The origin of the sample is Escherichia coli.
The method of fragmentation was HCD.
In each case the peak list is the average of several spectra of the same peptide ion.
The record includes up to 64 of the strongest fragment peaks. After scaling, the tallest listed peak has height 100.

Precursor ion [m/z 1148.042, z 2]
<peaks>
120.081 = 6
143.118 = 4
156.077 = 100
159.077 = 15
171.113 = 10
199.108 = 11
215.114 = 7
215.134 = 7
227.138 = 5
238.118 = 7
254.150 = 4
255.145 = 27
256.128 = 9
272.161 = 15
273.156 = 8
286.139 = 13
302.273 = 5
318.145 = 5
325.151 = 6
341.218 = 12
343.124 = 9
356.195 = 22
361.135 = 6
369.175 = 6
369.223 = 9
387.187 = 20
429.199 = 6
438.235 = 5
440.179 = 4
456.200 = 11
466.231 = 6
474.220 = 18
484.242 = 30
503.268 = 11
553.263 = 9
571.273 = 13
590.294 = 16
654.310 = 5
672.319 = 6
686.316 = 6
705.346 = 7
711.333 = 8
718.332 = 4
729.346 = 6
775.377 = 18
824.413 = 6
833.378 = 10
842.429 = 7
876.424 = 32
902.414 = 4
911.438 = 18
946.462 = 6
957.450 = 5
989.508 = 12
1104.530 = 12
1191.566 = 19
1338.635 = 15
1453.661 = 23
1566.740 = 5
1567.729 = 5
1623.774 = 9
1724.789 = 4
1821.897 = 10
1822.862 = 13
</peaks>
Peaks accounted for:
* 120.08 = imm(F)
* 143.12 = int(GI-28)
* 156.08 = y(1)
* 171.11 = int(GI)
* 255.15 = y(2)
* 286.14 = int(GID)
* 356.20 = y(3)
* 387.19 = int(ALDS)
* 503.27 = y(4)
* 590.29 = y(5)
* 654.31 = b(7)-18
* 672.32 = b(7)
* 711.33 = b(8)-18
* 718.33 = y(13)-18^2
* 729.35 = b(8)
* 775.38 = y(7)
* 824.41 = b(9)-18
* 842.43 = b(9)
* 876.42 = y(8)
* 957.45 = b(10)
* 989.51 = y(9)
* 1104.53 = b(11)
* 1191.57 = b(12)
* 1338.64 = y(12)
* 1453.66 = y(13)
* 1566.74 = y(14)
* 1567.73 = y(14) 13C
* 1623.77 = y(15)
Leading candidate: TALDSPSGIDFSDITANSFTVH
Match probability: 99%
Modified residues: none | Molecular formula: C100H151N25O37 | Calculated mass: 2294.0703 Da | Explained intensity: 57% | Bond coverage: 14 of 21